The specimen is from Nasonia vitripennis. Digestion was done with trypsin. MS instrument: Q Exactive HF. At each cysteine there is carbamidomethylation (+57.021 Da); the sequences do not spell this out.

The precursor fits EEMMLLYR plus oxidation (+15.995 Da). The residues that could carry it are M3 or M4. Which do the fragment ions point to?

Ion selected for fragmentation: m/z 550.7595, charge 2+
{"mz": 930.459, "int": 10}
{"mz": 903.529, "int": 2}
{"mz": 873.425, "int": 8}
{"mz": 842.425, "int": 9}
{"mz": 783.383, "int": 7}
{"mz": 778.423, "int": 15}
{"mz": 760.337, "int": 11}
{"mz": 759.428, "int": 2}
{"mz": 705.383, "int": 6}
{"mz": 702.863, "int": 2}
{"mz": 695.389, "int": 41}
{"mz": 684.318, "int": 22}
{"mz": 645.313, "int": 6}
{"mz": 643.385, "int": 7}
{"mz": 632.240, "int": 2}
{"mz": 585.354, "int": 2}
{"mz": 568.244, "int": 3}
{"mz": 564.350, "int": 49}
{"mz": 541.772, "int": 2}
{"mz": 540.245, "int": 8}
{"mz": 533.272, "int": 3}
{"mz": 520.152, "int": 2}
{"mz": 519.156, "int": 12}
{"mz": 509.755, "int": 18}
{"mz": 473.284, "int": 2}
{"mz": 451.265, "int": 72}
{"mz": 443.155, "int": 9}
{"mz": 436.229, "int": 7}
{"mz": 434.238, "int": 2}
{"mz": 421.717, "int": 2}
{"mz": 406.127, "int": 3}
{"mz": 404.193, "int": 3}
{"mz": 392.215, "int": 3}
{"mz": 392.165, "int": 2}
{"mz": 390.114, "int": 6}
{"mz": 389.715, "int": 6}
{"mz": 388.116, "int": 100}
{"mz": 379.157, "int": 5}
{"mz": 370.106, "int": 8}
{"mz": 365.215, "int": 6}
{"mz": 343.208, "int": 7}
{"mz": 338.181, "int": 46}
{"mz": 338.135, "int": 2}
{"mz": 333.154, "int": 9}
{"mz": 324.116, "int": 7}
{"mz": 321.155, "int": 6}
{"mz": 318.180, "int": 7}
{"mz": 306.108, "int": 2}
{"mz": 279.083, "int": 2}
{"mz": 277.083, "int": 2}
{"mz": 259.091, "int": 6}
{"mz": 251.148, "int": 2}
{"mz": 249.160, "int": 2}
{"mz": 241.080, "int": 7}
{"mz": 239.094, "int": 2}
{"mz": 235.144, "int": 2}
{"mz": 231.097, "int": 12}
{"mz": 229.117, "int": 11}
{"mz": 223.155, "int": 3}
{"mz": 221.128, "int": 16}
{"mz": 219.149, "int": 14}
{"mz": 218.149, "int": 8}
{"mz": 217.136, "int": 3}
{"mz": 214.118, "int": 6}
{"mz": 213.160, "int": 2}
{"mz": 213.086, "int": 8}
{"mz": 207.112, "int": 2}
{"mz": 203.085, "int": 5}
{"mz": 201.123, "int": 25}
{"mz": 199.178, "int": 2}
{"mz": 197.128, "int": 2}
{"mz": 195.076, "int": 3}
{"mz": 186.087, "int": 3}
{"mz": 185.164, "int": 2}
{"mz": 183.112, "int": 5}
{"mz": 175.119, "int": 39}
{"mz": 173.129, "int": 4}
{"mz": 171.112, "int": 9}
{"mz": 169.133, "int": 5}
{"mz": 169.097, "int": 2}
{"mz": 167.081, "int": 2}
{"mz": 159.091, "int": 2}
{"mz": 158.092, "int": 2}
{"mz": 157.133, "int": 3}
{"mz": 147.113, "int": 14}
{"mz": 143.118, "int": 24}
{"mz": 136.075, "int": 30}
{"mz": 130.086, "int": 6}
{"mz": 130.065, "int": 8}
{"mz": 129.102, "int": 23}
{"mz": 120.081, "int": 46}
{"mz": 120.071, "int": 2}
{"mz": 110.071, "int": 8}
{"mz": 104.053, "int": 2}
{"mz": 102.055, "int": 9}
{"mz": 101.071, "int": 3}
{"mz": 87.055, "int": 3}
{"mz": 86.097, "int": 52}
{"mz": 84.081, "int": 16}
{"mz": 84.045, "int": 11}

The signal assigned to b3 at 406.127 and y5 at 695.389 is compatible with M3 and not with M4. The position is M3, as in EEM(+15.99)MLLYR.

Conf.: 99%
Marked peaks: 84.045 -> imm E-H2O, 86.097 -> imm L/I, 102.055 -> a1, 104.053 -> imm M, 136.075 -> imm Y, 158.092 -> y1-NH3, 175.119 -> y1, 231.097 -> a2, 241.080 -> b2-H2O, 259.091 -> b2, 277.083 -> EM(+15.99) internal, 279.083 -> M(+15.99)M internal, 321.155 -> y2-NH3, 338.181 -> y2, 388.116 -> b3-H2O, 389.715 -> y6-CH4SO++, 392.165 -> M(+15.99)ML internal, 406.127 -> b3, 421.717 -> y6++, 434.238 -> y3-NH3, 451.265 -> y3, 519.156 -> b4-H2O, 564.350 -> y4, 632.240 -> b5-H2O, 695.389 -> y5, 778.423 -> y6-CH4SO, 842.425 -> y6
Probably co-isolated: GIFVYETGSK (2+, m/z 550.78): 147.113 -> y1, 171.112 -> b2, 318.180 -> b3, 392.215 -> y4, 684.318 -> y6, 783.383 -> y7, 930.459 -> y8